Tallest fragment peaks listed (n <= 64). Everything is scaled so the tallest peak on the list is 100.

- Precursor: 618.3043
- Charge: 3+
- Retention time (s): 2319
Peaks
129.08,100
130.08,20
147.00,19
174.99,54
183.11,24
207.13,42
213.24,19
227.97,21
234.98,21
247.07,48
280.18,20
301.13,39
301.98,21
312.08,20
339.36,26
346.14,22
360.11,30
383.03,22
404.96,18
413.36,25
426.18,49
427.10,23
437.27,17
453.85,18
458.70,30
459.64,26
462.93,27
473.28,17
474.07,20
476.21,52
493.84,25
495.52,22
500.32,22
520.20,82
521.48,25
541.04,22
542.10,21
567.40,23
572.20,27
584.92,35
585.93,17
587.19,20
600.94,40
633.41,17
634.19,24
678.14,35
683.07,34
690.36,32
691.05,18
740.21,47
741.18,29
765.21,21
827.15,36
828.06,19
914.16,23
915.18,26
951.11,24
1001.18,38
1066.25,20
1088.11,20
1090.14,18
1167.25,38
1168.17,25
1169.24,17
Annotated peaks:
mz,ion
174.99,y1
476.21,y8^2+
426.18,y3
740.21,y13^2+
1167.25,y10
678.14,y5
690.36,y12^2+
1168.17,y10 13C
634.19,y11^2+
951.11,y8
541.04,y4
383.03,y6^2+
227.97,b2
765.21,y6
1066.25,y9
474.07,b4
587.19,b5
312.08,y2
Likeliest peptide: KVM(ox)VIVTDGESHDNHR
How sure: 0.99
Modified residues: oxidation on M3
Molecular formula: C76H125N25O27S
Calculated monoisotopic mass: 1851.8897 Da
Explained intensity: 30%
Backbone bonds with an ion: 13 of 15
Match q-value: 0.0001
From protein: Integrin alpha-1 (ITGA1, P56199)
Measured neutral mass: 1851.891 Da
Residues the ladder does not order: K1-V2, G9-E10

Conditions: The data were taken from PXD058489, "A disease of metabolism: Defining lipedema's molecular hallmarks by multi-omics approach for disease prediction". Taxon: Homo sapiens. Conditions of this sample: run type: fraction series; material: subcutaneous adipose tissue; fraction: gel slice 1. Proteins were cut into peptides with trypsin. Which instrument? Orbitrap Fusion Lumos. The fragment scans are low resolution (about ±0.5 m/z).